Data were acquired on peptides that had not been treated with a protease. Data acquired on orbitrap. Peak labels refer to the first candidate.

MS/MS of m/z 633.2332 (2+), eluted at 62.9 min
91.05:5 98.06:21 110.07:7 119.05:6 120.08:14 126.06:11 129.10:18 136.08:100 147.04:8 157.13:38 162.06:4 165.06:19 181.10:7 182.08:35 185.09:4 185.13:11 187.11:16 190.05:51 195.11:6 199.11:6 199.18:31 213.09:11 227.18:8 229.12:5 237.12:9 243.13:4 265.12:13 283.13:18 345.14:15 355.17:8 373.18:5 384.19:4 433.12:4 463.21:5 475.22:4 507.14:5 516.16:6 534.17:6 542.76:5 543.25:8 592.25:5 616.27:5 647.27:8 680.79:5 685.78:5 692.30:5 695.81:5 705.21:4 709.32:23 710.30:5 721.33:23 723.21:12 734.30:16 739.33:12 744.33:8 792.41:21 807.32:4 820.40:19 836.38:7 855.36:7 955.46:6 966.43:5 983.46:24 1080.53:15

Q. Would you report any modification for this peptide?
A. Affirmative: acetylation on the N-terminus and oxidation on M1.

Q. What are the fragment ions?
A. 182.08 y1 +Y; 345.14 y2 +Y; 543.25 y4 +PT; 190.05 b1 +[Acetyl]-M[Oxidation]; 507.14 b4 +DDS; 723.21 b6 +DT; 705.21 b6-H2O; 162.06 a1; 433.12 int. DDSD; 136.08 imm(Y)

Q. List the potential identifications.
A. [Acetyl]-M[Oxidation]DDSDTPTYY - firm, 99%

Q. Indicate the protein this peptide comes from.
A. Consortin (CNST, Q6PJW8), residues 1 to 10.

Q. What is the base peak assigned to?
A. It is imm(Y) at m/z 136.08: the immonium ion of tyrosine.